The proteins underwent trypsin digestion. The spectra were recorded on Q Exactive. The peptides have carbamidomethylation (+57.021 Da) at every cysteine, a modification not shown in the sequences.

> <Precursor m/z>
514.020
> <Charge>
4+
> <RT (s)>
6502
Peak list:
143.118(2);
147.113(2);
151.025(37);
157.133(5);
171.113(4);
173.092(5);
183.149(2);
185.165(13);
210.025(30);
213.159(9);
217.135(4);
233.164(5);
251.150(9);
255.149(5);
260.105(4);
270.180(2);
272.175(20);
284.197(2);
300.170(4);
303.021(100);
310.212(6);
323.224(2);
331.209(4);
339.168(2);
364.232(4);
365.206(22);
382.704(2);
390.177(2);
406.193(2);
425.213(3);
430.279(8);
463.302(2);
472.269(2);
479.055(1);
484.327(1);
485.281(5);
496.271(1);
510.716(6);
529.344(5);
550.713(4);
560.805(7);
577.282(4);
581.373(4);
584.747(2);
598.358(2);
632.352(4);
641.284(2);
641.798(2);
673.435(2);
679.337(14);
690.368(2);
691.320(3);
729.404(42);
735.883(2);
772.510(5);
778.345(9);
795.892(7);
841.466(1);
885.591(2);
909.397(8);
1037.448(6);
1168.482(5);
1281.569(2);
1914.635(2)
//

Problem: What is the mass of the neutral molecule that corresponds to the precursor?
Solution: From (m/z − 1.00728) × 4 we get 2052.051 Da.

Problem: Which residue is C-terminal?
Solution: Arginine, R.

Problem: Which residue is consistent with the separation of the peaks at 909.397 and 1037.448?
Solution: Measured gap 128.051 versus residue mass 128.059: a match to glutamine (Q).

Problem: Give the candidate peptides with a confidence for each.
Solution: VLLHPLVIMQMSEHYSR
Assignment confidence: 90%

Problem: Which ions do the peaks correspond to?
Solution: 185.165 a2, 213.159 b2, 425.213 y3, 463.302 b4, 510.716 y8-NH3^2+, 584.747 y9^2+, 641.284 y10^2+, 673.435 b6, 691.320 y5, 772.510 b7, 778.345 y6, 795.892 y13^2+, 885.591 b8, 909.397 y7, 1037.448 y8, 1168.482 y9, 1281.569 y10

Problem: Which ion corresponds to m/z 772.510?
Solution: That's b7 at m/z 772.510, in other words the first 7 residues (VLLHPLV), charge 1+.

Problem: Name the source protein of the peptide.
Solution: COP9 signalosome complex subunit 6 (csn-6, Q95PZ0), residues 14 to 30.